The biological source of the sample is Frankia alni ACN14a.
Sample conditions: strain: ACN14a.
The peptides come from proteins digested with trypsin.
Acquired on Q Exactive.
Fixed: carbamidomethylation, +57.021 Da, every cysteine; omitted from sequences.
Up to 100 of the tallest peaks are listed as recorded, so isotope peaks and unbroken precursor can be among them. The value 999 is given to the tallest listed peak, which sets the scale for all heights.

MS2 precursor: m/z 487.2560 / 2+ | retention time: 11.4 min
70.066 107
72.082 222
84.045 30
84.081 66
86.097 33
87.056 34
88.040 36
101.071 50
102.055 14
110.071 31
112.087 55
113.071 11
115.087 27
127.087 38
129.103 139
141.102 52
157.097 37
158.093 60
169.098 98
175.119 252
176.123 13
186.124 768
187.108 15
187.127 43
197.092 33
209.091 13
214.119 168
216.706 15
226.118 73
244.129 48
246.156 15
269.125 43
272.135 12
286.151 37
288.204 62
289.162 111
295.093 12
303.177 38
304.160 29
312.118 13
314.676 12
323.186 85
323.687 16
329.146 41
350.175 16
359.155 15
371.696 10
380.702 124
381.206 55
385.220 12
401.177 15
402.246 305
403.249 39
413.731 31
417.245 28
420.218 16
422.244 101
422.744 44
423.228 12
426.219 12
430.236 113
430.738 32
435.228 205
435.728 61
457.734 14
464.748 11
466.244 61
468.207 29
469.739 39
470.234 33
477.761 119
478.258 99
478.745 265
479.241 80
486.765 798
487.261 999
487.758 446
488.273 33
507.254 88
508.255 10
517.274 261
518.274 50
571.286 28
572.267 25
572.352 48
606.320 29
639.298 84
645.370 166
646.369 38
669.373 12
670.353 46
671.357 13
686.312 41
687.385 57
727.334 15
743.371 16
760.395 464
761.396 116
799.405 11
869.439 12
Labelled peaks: 487.26 is prec(2+) | 186.12 is a2 | 760.40 is y7 | 487.76 is prec(2+) iso1 | 402.25 is y4 | 478.75 is prec-NH3(2+) | 517.27 is y5 | 175.12 is y1 | 72.08 is imm V | 214.12 is b2 | 645.37 is y6 | 380.70 is y7(2+) | 761.40 is y7 iso1 | 430.24 is y8(2+) | 289.16 is y3 | 323.19 is y6(2+) | 84.08 is imm K-NH3 | 158.09 is y1-NH3 | 112.09 is imm R-NH3 | 381.21 is y7(2+) iso1 | 518.27 is y5 iso1 | 244.13 is int(DK) | 187.13 is a2 iso1 | 329.15 is b3 | 403.25 is y4 iso1 | 646.37 is y6 iso1 | 88.04 is imm D | 87.06 is a1 | 86.10 is imm L/I | 197.09 is b2-NH3 | 430.74 is y8(2+) iso1 | 572.27 is b5 | 743.37 is y7-NH3 | 323.69 is y6(2+) iso1 | 359.16 is int(DKD) | 176.12 is y1 iso1 | 312.12 is b3-NH3 | 385.22 is y4-NH3 | 272.14 is y3-NH3 | 314.68 is y6-NH3(2+)
Proposed sequence: NVDKDLGGR, probability 0.99
Mods: none | Chemical formula: C39H68N14O15 | Calculated monoisotopic mass: 972.4989 Da | Mass error: -1.4 ppm | Matched intensity: 63% | Bonds covered: 7 of 8 | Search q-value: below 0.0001 | Protein match: Catalase (katA, Q0RKZ4) | Protein's organism: Frankia alni | Neutral mass: 972.497 Da | Stretches of unproven order: none
Probable co-eluting peptide: SDAREPAQVSSTGR (3+), giving 420.22 is y4 | 507.25 is y5 | 606.32 is y6 | 727.33 is b7